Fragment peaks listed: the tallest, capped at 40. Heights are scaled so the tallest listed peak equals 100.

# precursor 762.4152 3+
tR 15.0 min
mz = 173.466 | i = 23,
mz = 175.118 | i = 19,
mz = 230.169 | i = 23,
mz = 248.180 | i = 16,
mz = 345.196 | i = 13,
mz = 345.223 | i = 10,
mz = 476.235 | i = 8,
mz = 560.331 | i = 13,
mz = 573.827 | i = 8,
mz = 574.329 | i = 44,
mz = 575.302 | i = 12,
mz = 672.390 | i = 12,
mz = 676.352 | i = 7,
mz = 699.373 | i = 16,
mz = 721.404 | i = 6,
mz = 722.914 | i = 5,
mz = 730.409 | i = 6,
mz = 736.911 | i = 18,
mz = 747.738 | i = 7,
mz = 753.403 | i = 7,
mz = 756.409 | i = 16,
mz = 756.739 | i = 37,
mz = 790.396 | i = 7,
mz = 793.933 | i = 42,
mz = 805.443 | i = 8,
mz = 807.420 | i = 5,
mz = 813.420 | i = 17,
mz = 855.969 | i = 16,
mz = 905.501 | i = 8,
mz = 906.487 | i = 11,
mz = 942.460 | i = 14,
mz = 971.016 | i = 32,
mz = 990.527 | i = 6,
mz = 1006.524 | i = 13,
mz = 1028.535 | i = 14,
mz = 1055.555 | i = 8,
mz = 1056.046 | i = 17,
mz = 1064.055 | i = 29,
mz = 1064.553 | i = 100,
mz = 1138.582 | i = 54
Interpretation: [TMT6plex]-DMVTNK[TMT6plex]PVENPQEAVR
Assignment confidence: very strong, 99%
Formula: C92[13C]8H167N25[15N]2O31S
Matched intensity: 63%
Bond coverage: 13 of 15
From protein: Putative phosphoinositide binding protein (CTHT_0036770, G0S7L6)
Residues: 201-216
Observed mass: 2284.224 Da
Order taken from the database: P7-V8, P11-Q12
Peak assignments: 175.118 (y1), 230.169 (whole tag), 345.196 (b1), 345.223 (y3), 476.235 (b2), 574.329 (b6^2), 575.302 (b3), 672.390 (b8^2), 676.352 (b4), 699.373 (y6), 736.911 (b9^2), 756.409 (parent-H2O^3), 756.739 (parent-NH3^3), 790.396 (b5), 793.933 (b10^2), 805.443 (y12^2), 813.420 (y7), 855.969 (y13^2), 905.501 (y14^2), 906.487 (b12^2), 942.460 (y8), 971.016 (b13^2), 1006.524 (b14^2), 1138.582 (y10)

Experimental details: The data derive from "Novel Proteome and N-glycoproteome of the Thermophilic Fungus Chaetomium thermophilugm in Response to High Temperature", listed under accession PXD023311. The sample is from Thermochaetoides thermophila. Experimental condition: strain: CGMCC 3.17990; material: mycelium; medium: CCM medium; time: 3 days growth; temperature: 30, 50 and 55 °C mixed in one TMT set; fraction: 14. Peptides were generated by digestion with trypsin. Fragment spectra were generated by HCD and measured on Q Exactive Plus.